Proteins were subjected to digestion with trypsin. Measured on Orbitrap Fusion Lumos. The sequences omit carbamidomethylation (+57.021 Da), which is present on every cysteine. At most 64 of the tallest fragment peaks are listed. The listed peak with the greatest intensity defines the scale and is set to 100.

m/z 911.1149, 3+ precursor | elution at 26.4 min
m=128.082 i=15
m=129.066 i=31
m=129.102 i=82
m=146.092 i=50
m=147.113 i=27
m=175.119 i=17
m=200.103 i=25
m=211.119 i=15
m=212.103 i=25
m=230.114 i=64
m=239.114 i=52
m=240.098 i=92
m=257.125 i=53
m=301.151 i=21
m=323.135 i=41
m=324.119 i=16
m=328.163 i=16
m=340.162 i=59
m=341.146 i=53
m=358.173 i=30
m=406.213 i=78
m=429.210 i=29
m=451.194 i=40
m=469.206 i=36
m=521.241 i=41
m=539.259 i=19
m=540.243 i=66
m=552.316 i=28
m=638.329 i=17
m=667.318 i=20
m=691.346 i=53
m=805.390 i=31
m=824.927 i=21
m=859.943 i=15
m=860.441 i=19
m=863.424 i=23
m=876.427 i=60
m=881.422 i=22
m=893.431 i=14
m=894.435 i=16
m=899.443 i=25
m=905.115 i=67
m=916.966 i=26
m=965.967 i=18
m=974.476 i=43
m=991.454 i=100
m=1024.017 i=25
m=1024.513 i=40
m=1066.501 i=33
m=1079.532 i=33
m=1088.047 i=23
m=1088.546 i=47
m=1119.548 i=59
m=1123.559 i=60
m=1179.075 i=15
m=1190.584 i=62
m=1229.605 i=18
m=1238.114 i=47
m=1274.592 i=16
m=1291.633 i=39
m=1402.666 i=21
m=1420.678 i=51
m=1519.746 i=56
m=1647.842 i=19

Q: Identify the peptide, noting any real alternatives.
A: QQTQAQVDNAKVETAKDANGLDCVK (prob. 0.99)

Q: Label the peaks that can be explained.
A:
| m/z | ion |
|---|---|
| 129.10 | y1-H2O |
| 147.11 | y1 |
| 200.10 | internal-QA |
| 212.10 | internal-QT-H2O |
| 230.11 | internal-QT |
| 239.11 | b2-H2O |
| 240.10 | b2-NH3 |
| 257.13 | b2 |
| 301.15 | internal-TQA |
| 328.16 | internal-QAQ |
| 340.16 | b3-H2O |
| 341.15 | b3-NH3 |
| 358.17 | b3 |
| 406.21 | y3 |
| 429.21 | internal-QTQA |
| 469.21 | b4-NH3 |
| 521.24 | y4 |
| 539.26 | b5-H2O |
| 540.24 | b5-NH3 |
| 667.32 | b6-H2O |
| 691.35 | y6 |
| 805.39 | y7 |
| 859.94 | y16 2+ |
| 860.44 | y16 2+ iso1 |
| 876.43 | y8 |
| 905.12 | prec-H2O 3+ |
| 916.97 | y17 2+ |
| 965.97 | y18-NH3 2+ |
| 974.48 | y18 2+ |
| 991.45 | y9 |
| 1024.02 | y19 2+ |
| 1024.51 | y19 2+ iso1 |
| 1066.50 | b10-H2O |
| 1079.53 | y20-NH3 2+ |
| 1088.05 | y20 2+ |
| 1088.55 | y20 2+ iso1 |
| 1119.55 | y10 |
| 1123.56 | y21 2+ |
| 1179.08 | y22-NH3 2+ |
| 1190.58 | y11 |
| 1229.61 | y23-NH3 2+ |
| 1238.11 | y23 2+ |
| 1291.63 | y12 |
| 1402.67 | y13-H2O |
| 1420.68 | y13 |
| 1519.75 | y14 |
| 1647.84 | y15 |